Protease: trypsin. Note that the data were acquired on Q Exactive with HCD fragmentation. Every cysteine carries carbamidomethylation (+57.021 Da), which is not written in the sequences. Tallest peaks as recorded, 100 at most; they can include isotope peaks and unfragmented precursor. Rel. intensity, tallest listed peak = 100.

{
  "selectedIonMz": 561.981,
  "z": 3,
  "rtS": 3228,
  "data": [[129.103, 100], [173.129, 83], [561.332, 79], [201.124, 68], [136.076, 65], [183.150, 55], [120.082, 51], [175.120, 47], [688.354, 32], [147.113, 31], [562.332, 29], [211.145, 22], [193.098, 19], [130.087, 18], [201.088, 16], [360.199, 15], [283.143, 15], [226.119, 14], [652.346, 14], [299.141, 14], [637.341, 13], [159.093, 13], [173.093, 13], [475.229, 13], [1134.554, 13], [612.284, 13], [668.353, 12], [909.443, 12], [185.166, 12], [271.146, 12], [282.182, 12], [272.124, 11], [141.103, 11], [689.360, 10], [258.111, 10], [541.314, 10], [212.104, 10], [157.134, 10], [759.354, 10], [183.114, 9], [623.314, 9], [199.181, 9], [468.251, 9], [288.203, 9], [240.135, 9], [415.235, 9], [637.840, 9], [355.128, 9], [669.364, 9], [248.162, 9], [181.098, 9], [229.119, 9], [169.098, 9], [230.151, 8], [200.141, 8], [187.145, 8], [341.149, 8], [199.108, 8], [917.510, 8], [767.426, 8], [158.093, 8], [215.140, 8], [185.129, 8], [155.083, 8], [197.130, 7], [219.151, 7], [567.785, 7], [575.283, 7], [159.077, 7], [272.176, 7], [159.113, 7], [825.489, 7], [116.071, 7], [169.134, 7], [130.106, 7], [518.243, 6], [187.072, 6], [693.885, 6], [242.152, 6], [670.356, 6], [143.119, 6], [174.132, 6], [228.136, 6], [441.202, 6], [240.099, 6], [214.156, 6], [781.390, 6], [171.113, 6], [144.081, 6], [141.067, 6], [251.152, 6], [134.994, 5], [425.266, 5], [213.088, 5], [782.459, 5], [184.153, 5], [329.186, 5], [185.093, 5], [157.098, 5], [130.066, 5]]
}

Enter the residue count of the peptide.
It contains 16 residues.

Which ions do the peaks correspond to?
147.113 y1 +K, 248.162 y2 +T, 688.354 y6, 917.510 y8 +TK, 637.341 y12 2+, 693.885 y13 2+ +I, 201.124 b2 +SL, 668.353 b7, 767.426 b8 +V, 129.103 y1-H2O, 130.087 y1-NH3, 230.151 y2-H2O, 116.071 y2-NH3 2+, 670.356 y6-H2O, 183.114 b2-H2O, 173.129 a2, 258.111 AAD internal, 282.182 PIA internal, 441.202 PEDV internal, 468.251 PIAAD internal, 130.106 y1-H2O isotope, 174.132 a2 isotope, 637.840 y12 2+ isotope, 689.360 y6 isotope

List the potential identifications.
SLPIAADVTKPEDVTK (very strong, 99%)

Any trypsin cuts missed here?
No missed cleavages.

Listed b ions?
b2, b7 and b8.

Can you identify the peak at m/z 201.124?
The peak at m/z 201.124 is b2: the first 2 residues (SL), charge 1+.